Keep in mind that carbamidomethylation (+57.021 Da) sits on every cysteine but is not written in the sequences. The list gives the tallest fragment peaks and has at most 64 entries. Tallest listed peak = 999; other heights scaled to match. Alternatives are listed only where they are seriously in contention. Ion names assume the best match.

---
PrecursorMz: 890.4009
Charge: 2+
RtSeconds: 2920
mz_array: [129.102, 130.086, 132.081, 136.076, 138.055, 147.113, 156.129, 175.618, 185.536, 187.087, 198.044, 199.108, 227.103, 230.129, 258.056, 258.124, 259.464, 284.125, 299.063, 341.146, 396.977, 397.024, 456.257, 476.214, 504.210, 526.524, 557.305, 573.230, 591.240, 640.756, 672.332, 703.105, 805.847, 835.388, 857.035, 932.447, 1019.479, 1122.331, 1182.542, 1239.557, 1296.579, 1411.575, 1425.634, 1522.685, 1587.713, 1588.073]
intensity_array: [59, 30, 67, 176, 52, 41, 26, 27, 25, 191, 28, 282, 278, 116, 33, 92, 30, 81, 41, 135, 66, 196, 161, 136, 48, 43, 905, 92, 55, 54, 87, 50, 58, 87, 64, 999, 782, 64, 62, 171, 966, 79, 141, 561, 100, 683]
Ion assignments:
136.08 → imm Y
199.11 → TP internal
227.10 → PE internal
230.13 → a2
258.12 → b2
284.13 → PEG internal
341.15 → PEGG internal
456.26 → y4
504.21 → PEGGY internal
557.31 → y5
591.24 → PEGGYS internal
672.33 → y6
835.39 → y7
932.45 → y8
1019.48 → y9
1182.54 → y10
1239.56 → y11
1296.58 → y12
1425.63 → y13
1522.69 → y14
Assignment: AWPEGGYSPYDTPSPR, probability 0.99
Modifications: none | Elemental formula: C81H110N20O26 | Calculated monoisotopic mass: 1778.7900 Da | Error: -1.6 ppm | Matched intensity: 73% | Cleavages seen: 11 of 15 | Observed mass: 1778.787 Da | Residues the ladder does not order: A1-W2, P13-R16

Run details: Taxonomy: Schistosoma mansoni. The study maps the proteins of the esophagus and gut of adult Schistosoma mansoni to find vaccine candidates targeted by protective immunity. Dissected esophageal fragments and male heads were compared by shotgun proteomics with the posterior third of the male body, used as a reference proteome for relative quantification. Experimental condition: material: esophageal fragment; time: adult, 45 days after mouse infection. Protease for the digest: trypsin.